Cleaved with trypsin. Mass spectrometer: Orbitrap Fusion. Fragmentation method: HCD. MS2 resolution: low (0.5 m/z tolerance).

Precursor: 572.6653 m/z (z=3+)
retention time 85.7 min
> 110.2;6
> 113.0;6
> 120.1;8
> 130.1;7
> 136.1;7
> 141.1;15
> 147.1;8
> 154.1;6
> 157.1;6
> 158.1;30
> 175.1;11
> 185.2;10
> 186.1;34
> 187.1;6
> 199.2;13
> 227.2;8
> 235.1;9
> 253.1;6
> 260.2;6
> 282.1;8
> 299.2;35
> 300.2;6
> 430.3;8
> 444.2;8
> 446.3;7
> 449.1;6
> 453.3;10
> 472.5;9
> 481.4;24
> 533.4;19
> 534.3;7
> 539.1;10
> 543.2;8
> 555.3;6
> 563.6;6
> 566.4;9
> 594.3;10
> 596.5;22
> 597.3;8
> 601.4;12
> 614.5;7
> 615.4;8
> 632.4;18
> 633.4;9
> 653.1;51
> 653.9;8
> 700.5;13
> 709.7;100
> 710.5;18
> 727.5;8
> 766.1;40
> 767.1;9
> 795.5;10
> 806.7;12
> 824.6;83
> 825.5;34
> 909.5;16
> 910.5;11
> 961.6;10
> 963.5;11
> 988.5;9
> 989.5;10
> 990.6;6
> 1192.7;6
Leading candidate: NAIIIDDHPLAIAAIR (0.99)
Calculated mass: 1714.9730 Da
Error: +0.6 ppm
Matched intensity: 59%
Peak labels:
ion	m/z
immonium H	110.2
y1-18	157.1
a2	158.1
y1	175.1
b2	186.1
b3-17	282.1
b3	299.2
y4	430.3
y9^2+	481.4
y10^2+	539.1
y11^2+ or y6-18	596.5
y6	614.5
y12^2+	653.1
y13-18^2+	700.5
y13^2+	709.7
y7	727.5
y14^2+	766.1
y8	824.6
y8 isotope	825.5
y9	961.6
b9	989.5
b9 isotope	990.6